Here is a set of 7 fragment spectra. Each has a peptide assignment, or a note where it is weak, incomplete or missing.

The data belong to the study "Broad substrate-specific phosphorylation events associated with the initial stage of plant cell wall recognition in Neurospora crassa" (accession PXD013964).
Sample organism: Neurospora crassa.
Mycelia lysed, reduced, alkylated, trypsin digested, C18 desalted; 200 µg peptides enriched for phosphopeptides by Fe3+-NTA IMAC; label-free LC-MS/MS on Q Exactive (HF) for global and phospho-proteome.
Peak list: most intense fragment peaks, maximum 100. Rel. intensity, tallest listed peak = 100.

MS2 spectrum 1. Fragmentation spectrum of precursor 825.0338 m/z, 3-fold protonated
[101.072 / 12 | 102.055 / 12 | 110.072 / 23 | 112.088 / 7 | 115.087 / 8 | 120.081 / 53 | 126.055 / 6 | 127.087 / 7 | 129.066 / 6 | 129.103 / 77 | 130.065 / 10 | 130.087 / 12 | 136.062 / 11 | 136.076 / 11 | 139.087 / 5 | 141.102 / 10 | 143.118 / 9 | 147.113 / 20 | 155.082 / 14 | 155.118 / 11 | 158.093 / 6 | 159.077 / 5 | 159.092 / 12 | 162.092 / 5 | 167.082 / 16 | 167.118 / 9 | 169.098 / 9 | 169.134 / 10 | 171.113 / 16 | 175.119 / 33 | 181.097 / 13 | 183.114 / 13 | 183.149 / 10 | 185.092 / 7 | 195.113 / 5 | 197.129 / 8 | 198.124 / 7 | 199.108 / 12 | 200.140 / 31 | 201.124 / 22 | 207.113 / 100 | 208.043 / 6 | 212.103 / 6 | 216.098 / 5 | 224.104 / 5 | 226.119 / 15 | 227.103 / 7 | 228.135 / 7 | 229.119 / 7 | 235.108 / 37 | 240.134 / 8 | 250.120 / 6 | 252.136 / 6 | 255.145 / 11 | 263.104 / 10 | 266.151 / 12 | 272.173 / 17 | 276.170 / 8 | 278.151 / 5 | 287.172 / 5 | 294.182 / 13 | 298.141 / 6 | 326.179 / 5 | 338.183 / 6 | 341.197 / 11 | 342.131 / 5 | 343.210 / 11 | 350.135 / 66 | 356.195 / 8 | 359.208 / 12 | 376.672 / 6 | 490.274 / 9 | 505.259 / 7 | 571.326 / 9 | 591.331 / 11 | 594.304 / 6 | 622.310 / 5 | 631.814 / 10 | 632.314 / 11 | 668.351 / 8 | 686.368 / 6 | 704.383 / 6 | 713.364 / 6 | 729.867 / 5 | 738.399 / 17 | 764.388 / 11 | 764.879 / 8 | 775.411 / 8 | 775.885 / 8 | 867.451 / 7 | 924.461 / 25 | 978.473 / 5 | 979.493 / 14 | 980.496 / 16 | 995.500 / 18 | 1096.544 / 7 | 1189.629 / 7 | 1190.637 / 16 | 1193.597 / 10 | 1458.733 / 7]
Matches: not identified

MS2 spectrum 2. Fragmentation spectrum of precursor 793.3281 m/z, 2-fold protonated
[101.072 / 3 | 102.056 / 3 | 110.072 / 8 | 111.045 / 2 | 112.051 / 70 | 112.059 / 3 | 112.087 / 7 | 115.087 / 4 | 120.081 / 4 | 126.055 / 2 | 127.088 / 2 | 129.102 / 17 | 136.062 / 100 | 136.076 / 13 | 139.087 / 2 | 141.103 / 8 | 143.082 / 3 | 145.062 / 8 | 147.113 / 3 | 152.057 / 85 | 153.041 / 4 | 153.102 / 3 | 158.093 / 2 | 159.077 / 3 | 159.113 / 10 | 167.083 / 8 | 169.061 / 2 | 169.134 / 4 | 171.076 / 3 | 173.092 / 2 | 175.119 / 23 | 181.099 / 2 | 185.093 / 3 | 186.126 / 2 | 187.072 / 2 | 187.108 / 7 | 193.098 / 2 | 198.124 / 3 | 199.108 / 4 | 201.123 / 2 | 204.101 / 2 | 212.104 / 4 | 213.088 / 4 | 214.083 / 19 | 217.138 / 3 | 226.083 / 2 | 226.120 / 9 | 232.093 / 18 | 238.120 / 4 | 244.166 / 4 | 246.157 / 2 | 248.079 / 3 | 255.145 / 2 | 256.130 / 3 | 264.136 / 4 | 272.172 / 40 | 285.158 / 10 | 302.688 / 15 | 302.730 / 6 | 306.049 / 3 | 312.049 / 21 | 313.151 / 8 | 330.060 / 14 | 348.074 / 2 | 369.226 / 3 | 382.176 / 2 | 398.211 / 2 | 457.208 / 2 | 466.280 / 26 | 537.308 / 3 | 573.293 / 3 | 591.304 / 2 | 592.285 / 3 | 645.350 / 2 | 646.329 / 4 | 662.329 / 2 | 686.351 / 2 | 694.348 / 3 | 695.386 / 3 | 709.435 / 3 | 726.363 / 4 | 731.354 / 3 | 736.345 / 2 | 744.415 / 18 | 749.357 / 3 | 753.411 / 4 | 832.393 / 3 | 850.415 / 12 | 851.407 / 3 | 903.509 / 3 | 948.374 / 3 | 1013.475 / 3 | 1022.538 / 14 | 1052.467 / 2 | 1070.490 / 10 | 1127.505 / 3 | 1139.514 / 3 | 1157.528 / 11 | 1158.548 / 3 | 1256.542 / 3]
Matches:
  SGSVSGYTSAYSS(+79.97)PR	fairly confident
  SGSVSGYTSAYS(+79.97)SPR	doubtful
Localization is not certain.
PTMs: phosphorylation on S13; Error: -2.6 ppm
Fragment matches, assuming the first:
175.119	y1
272.172	y2
948.374	y8
145.062	b2
232.093	b3
158.093	y1-NH3
255.145	y2-NH3
662.329	y6-H3PO4
749.357	y7-H3PO4
850.415	y8-H3PO4
1013.475	y9-H3PO4
1070.490	y10-H3PO4
1157.528	y11-H3PO4
214.083	b3-H2O
313.151	b4-H2O
457.208	b6-H2O
204.101	a3
112.087	imm. R-NH3
136.076	imm. Y
851.407	y8-H3PO4 isotope
1158.548	y11-H3PO4 isotope

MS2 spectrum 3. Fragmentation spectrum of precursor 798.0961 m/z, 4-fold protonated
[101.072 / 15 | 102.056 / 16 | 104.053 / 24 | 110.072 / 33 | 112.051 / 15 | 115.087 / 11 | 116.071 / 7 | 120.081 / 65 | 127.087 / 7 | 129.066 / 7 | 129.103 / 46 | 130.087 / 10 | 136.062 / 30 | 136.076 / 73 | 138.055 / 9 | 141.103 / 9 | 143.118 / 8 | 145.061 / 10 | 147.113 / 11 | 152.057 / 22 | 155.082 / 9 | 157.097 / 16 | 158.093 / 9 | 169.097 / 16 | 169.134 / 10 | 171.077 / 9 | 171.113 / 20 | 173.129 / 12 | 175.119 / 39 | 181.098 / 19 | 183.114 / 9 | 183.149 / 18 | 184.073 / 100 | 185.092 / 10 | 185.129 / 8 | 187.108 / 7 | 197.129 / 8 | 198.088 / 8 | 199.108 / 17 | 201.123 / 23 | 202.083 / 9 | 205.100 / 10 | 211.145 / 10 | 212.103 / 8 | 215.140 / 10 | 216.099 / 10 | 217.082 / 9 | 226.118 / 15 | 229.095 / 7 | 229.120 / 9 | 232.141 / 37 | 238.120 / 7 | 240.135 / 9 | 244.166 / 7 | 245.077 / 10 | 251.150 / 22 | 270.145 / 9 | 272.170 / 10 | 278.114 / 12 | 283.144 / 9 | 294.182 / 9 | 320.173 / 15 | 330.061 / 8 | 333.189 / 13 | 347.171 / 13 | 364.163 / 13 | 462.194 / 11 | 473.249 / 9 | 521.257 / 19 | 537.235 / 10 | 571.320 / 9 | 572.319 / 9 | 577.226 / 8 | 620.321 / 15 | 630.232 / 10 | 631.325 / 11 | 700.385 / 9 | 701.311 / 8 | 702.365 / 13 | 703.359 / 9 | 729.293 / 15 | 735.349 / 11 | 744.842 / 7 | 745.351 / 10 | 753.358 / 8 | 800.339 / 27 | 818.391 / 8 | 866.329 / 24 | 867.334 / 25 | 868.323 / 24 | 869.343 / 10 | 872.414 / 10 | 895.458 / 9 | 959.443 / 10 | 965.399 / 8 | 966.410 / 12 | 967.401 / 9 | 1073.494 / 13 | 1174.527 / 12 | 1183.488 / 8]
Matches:
  IHS(+79.97)PDVAM(+15.99)SGAGGGGYFSNLTNSHDVGMTGR as its M+1 isotope	confident
PTMs: phosphorylation on S3 and oxidation on M8
Fragment matches:
175.119	y1
232.141	y2
333.189	y3
521.257	y5
620.321	y6
735.349	y7
872.414	y8
959.443	y9
1073.494	y10
537.235	y10²⁺
1174.527	y11
744.842	y14²⁺
818.391	y15²⁺
251.150	b2
630.232	b5
729.293	b6
800.339	b7
158.093	y1-NH3
320.173	b3-H3PO4
631.325	b6-H3PO4
702.365	b7-H3PO4
701.311	a6
198.088	internal SGA-H2O
216.099	internal SGA
229.095	internal GGGG
278.114	internal GGY
104.053	imm. M
110.072	imm. H
120.081	imm. F
136.076	imm. Y
703.359	b7-H3PO4 isotope
745.351	y14²⁺ isotope

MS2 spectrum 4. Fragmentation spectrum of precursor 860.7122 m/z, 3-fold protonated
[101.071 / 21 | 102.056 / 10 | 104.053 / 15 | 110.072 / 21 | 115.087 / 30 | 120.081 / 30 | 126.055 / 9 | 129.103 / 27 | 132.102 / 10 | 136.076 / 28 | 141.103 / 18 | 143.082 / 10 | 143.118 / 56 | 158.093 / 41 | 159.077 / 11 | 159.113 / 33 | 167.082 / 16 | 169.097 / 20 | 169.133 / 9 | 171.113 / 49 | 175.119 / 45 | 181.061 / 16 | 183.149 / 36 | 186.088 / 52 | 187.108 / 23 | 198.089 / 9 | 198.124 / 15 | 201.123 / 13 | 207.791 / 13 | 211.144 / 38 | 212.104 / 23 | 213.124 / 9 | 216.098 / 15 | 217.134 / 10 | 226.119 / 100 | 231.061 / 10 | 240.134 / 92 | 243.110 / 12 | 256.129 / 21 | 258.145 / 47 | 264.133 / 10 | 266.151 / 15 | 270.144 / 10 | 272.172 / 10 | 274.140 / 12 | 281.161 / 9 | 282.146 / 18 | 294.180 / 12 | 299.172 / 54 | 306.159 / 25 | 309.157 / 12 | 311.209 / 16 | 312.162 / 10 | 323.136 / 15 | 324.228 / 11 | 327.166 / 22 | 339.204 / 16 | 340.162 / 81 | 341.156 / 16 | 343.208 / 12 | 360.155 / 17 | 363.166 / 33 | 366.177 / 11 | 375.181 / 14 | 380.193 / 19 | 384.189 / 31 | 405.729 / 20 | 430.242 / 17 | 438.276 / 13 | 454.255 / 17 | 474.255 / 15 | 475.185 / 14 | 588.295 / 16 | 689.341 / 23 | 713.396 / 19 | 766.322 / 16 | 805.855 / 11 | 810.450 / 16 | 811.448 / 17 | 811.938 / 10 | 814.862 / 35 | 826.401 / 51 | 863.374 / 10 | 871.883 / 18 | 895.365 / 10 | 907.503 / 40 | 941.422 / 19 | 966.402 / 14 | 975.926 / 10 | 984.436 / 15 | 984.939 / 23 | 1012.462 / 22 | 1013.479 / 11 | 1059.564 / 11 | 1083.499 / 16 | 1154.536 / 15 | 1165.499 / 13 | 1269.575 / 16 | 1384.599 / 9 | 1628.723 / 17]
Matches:
  GLSVSAPQNPFDDAAADHTNVS(+79.97)MR	confident
PTMs: phosphorylation on S22; Error: +1.4 ppm
Fragment matches:
175.119	y1
306.159	y2
171.113	b2
258.145	b3
158.093	y1-NH3
375.181	y3-H3PO4
474.255	y4-H3PO4
588.295	y5-H3PO4
689.341	y6-H3PO4
826.401	y7-H3PO4
941.422	y8-H3PO4
1012.462	y9-H3PO4
1083.499	y10-H3PO4
1154.536	y11-H3PO4
1269.575	y12-H3PO4
1384.599	y13-H3PO4
766.322	y14-H3PO4²⁺
1628.723	y15-H3PO4
814.862	y15-H3PO4²⁺
871.883	y16-H3PO4²⁺
975.926	y17-H2O²⁺
984.436	y18-H3PO4²⁺
240.134	b3-H2O
339.204	b4-H2O
143.118	a2
256.129	internal SAP
274.140	internal SVS
340.162	internal PQN
360.155	internal PFD
384.189	internal SAPQ
475.185	internal PFDD
101.071	imm. Q
104.053	imm. M
110.072	imm. H
120.081	imm. F
984.939	y18-H3PO4²⁺ isotope
1013.479	y9-H3PO4 isotope

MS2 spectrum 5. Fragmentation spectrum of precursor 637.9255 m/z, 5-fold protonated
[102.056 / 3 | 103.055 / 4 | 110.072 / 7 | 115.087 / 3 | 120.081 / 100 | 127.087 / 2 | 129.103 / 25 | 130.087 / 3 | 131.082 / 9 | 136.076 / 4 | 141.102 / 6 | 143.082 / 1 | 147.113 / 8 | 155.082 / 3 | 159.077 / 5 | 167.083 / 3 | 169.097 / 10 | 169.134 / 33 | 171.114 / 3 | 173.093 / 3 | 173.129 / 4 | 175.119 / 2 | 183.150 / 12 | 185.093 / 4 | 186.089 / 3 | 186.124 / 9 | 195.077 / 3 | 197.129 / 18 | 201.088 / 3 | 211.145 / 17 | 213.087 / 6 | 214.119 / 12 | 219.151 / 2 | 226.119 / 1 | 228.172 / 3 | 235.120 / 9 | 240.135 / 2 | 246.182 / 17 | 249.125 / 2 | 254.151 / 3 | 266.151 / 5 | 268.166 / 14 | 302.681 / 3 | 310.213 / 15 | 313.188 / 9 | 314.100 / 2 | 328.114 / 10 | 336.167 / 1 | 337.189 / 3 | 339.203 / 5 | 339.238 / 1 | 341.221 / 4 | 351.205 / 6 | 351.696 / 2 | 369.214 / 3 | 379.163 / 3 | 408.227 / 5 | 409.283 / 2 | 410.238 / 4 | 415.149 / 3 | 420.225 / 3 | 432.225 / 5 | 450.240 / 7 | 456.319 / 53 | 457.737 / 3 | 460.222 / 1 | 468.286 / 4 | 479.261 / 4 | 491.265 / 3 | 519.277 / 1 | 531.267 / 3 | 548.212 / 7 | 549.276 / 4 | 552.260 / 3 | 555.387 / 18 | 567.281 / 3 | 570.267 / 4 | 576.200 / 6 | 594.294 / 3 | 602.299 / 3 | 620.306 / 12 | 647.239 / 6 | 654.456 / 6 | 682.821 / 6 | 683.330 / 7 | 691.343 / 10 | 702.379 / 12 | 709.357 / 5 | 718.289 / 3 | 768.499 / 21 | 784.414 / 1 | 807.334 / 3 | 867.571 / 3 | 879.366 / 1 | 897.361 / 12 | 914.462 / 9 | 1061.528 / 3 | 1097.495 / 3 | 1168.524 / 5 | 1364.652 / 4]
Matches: unknown

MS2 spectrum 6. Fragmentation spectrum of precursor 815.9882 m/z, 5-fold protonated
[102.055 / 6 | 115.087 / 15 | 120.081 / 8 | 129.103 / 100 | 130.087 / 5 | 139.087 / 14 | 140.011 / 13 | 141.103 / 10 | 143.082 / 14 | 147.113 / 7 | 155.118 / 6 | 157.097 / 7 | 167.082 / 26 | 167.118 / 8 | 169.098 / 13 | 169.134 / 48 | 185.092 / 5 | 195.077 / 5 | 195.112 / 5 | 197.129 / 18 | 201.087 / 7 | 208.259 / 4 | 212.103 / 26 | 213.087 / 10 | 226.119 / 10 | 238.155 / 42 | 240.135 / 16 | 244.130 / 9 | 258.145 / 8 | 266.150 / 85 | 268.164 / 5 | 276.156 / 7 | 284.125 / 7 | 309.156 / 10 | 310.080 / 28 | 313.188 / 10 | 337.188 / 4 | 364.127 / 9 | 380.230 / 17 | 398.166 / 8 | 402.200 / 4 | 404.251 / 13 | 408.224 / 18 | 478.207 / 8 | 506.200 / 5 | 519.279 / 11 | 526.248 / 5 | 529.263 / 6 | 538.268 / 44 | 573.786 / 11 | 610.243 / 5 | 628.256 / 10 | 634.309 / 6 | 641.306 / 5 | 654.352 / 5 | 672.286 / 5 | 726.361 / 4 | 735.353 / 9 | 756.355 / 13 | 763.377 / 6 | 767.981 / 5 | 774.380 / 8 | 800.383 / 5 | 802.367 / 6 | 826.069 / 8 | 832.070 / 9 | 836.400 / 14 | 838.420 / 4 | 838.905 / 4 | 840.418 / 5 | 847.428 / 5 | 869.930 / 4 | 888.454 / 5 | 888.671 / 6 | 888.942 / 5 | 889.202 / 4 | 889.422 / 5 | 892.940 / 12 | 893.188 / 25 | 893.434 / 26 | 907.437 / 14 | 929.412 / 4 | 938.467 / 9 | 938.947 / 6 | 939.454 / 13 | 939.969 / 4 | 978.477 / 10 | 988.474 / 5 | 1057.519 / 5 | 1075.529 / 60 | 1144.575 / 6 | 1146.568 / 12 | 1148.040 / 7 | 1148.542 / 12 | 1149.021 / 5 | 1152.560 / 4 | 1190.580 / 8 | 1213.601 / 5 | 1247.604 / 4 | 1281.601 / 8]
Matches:
  AAS(+79.97)PVPDANTEKPVAEEPSKVAEEASDKAPAATTDDKEK as its M+2 isotope	confident
PTMs: phosphorylation on S3
Fragment matches:
147.113	y1
276.156	y2
404.251	y3
519.279	y4
634.309	y5
212.103	y5³⁺
735.353	y6
836.400	y7
907.437	y8
978.477	y9
1075.529	y10
538.268	y10²⁺
1146.568	y11
573.786	y11²⁺
774.380	y15²⁺
838.905	y16²⁺
938.947	y18²⁺
988.474	y19²⁺
1144.575	y22²⁺
763.377	y22³⁺
938.467	y27³⁺
143.082	b2
310.080	b3
506.200	b5
129.103	y1-H2O
130.087	y1-NH3
258.145	y2-H2O
889.422	y8-H2O
1057.519	y10-H2O
529.263	y10-H2O²⁺
309.156	b4-H3PO4
408.224	b5-H3PO4
893.434	b18-H3PO4²⁺
115.087	a2
478.207	a5
226.119	internal AAT-H2O
240.135	internal APA
244.130	internal AAT
268.164	internal PVA
284.125	internal PDA
313.188	internal PSK
364.127	internal S(+79.97)PV
398.166	internal PDAN
402.200	internal ASDK
526.248	internal PVAEE
628.256	internal PDANTE
102.055	imm. E
939.454	y18²⁺ isotope
939.969	y18²⁺ 2nd isotope

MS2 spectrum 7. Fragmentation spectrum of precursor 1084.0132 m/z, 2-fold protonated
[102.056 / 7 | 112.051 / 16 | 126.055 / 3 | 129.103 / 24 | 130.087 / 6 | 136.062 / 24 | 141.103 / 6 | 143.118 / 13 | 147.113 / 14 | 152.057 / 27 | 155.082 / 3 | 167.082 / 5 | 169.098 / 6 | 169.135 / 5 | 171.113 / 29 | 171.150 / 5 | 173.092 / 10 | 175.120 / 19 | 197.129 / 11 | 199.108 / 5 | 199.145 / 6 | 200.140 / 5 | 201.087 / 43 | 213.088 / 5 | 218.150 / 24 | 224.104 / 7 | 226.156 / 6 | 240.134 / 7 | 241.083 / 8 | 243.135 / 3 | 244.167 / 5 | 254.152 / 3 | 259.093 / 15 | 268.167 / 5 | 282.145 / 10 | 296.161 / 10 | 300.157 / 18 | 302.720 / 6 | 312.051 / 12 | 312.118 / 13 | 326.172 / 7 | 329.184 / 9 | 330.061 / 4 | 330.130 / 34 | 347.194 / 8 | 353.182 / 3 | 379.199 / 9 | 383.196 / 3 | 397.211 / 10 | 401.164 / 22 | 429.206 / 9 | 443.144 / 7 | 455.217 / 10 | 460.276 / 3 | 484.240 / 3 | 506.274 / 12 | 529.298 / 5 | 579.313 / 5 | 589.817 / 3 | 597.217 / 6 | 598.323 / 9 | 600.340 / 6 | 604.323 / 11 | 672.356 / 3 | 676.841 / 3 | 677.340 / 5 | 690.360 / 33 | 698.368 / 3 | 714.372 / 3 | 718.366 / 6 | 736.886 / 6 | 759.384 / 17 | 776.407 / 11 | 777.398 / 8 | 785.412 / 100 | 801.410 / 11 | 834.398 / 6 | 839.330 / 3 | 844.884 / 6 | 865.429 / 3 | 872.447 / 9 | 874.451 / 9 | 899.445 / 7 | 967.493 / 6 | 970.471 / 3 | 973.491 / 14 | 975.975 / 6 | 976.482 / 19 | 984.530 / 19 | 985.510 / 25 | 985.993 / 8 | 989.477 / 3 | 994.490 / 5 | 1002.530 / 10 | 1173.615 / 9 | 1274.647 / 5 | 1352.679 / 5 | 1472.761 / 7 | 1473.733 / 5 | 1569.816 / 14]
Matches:
  VAEEAPPTTSLTASNAS(+79.97)LEAK	fairly confident
PTMs: phosphorylation on S17; Error: +1.2 ppm
Fragment matches:
147.113	y1
218.150	y2
347.194	y3
460.276	y4
834.398	y16²⁺
171.113	b2
300.157	b3
129.103	y1-H2O
130.087	y1-NH3
200.140	y2-H2O
329.184	y3-H2O
529.298	y5-H3PO4
600.340	y6-H3PO4
714.372	y7-H3PO4
801.410	y8-H3PO4
872.447	y9-H3PO4
973.491	y10-H3PO4
1173.615	y12-H3PO4
1274.647	y13-H3PO4
1472.761	y15-H3PO4
736.886	y15-H3PO4²⁺
1569.816	y16-H3PO4
785.412	y16-H3PO4²⁺
282.145	b3-H2O
143.118	a2
296.161	internal PPT
312.118	internal AEE-H2O
330.130	internal AEE
397.211	internal PPTT
401.164	internal AEEA
484.240	internal PPTTS
102.056	imm. E